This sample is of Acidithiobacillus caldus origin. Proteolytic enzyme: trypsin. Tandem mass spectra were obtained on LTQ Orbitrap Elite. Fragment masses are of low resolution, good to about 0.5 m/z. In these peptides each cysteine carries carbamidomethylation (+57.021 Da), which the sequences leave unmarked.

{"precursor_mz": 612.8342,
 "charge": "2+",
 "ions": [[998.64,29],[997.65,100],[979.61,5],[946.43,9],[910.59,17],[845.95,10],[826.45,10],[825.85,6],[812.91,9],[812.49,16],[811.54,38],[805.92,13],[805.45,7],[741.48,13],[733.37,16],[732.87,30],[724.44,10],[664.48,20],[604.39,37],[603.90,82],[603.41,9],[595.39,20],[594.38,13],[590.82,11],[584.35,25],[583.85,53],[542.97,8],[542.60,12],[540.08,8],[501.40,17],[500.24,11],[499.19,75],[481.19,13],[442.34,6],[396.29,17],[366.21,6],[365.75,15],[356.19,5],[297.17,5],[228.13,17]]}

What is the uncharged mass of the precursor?
The expression (m/z − 1.00728) × 2 evaluates to 1223.654 Da.

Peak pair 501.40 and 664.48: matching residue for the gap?
That is a gap of 163.08, so it matches tyrosine (Y) (residue mass 163.06).

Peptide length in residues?
11 amino acid residues.

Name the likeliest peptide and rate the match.
- VQSVFYPGTVK (confidence 0.99)

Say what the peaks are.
{"228.13": "b2", "297.17": "b3-H2O", "396.29": "b4-H2O", "499.19": "y9^2+", "501.40": "y5", "603.90": "precursor-H2O^2+", "664.48": "y6", "724.44": "b6", "811.54": "y7", "812.49": "y7 M+1", "910.59": "y8", "997.65": "y9", "998.64": "y9 M+1"}

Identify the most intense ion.
The peak at m/z 997.65 comes from y9, that is, the last 9 residues (SVFYPGTVK), charge 1+.